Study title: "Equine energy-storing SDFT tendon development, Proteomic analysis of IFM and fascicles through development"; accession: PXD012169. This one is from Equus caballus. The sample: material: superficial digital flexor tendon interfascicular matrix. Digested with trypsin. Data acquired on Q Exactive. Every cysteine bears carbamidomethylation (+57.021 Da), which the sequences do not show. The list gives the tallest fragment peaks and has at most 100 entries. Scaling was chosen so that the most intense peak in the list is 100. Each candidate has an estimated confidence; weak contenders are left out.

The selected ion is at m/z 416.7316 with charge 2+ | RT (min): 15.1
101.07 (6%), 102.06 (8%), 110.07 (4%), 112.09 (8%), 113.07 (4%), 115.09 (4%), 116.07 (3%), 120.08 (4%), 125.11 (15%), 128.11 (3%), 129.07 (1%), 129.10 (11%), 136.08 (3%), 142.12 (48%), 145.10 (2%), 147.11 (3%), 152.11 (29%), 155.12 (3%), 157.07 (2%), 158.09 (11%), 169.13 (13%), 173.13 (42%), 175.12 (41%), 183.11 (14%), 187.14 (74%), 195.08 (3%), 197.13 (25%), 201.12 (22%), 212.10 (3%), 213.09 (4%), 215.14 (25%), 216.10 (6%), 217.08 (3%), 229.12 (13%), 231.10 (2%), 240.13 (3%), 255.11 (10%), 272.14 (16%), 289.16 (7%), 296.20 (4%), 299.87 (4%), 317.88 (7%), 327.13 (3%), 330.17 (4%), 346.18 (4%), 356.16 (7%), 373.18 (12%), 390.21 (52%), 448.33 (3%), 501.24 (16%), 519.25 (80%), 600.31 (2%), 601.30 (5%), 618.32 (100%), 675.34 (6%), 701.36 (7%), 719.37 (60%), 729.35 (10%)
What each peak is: imm(E) (102.06) | imm(R-NH3) (112.09) | y1-NH3 (158.09) | int. TV-CO (173.13) | y1 (175.12) | int. TV-H2O (183.11) | a2 (187.14) | b2-H2O (197.13) | int. TV (201.12) | int. ET-H2O (213.09) | b2 (215.14) | int. TN (216.10) | int. VE (229.12) | int. ET (231.10) | y2-NH3 (272.14) | y2 (289.16) | b3-H2O (296.20) | int. TVE (330.17) | y3-NH3 (373.18) | y3 (390.21) | y4-H2O (501.24) | y4 (519.25) | y5-H2O (600.31) | y5-NH3 (601.30) | y5 (618.32) | y6-H2O (701.36) | y6 (719.37)
Proposed peptides:
- LTVETNR (almost certain, 99%)
Chemical formula: C34H61N11O13
Calculated mass: 831.4450 Da
Precursor mass error: +4.3 ppm
Matched intensity: 75%
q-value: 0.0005
Measured neutral mass: 831.449 Da
Residues whose order the peaks leave open: none